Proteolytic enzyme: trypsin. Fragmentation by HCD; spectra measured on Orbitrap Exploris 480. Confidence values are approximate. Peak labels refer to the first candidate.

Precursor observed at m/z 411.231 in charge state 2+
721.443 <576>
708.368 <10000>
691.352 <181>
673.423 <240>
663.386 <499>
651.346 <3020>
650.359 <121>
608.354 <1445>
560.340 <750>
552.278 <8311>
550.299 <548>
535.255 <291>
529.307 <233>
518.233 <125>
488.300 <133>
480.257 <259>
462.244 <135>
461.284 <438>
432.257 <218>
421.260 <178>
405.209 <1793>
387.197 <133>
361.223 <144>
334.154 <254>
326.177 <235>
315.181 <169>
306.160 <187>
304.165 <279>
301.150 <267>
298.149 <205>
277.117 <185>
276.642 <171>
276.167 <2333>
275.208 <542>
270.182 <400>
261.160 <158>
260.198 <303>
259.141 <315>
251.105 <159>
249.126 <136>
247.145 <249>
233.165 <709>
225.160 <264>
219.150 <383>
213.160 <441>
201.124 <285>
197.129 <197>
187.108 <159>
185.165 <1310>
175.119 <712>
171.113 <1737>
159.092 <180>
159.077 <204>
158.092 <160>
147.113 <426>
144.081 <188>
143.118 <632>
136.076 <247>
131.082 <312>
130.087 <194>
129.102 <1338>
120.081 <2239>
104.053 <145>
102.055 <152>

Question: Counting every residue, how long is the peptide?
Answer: Length: 7 residues.

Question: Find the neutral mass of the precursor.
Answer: From (m/z − 1.00728) × 2 we get 820.447 Da.

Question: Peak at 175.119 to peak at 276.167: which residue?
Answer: Difference 101.048, in line with threonine (T) (residue mass 101.048).

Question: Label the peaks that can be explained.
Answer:
mz,ion
175.12,y1
276.17,y2
405.21,y3
552.28,y4
276.64,y4 2+
651.35,y5
326.18,y5 2+
708.37,y6
171.11,b2
270.18,b3
158.09,y1-NH3
259.14,y2-NH3
387.20,y3-H2O
535.26,y4-NH3
143.12,a2
219.15,int(VF-CO)
247.15,int(VF)
249.13,int(FE-CO)
277.12,int(FE)
304.17,int(GVF)
102.06,immonium E
120.08,immonium F

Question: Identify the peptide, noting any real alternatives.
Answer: LGVFETR
Match confidence: firm, 99%
Alternatives: none

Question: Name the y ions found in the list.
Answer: y1, y2, y3, y4, y5 and y6.